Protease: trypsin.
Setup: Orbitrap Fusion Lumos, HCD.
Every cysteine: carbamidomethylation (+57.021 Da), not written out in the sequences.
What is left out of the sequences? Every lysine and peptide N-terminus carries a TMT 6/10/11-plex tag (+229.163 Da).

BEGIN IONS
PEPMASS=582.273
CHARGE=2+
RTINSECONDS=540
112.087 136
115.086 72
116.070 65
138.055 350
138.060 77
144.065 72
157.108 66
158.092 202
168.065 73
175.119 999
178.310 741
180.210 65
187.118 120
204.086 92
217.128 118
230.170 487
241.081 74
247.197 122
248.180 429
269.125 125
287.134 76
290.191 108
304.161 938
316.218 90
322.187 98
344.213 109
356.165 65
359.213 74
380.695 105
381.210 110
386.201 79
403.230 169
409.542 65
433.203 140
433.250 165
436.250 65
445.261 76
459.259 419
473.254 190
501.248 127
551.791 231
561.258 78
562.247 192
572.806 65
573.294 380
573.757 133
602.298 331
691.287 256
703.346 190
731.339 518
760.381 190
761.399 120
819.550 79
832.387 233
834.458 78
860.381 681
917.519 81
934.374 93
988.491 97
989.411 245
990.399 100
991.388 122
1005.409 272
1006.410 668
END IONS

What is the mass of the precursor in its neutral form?
With 1.00728 as the proton mass, (m/z − 1.00728) × 2 = 1162.531 Da.

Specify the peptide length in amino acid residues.
Number of residues: 7.

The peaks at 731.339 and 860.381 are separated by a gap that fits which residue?
Between the peaks lies a gap of 129.042, matching glutamate (E), for which the residue mass is 129.043.

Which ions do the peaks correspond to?
imm. R-NH3 112.087
y1-H2O 157.108
y1-NH3 158.092
y1 175.119
intact tag 230.170
y2-NH3 287.134
y2 304.161
a1 316.218
b1 344.213
y3 433.203
a2 445.261
b2 473.254
y4 562.247
p-NH3++ 573.757
b3 602.298
y5 691.287
a4 703.346
b4 731.339
a5 832.387
b5 860.381

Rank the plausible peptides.
  NEEEEER - 0.99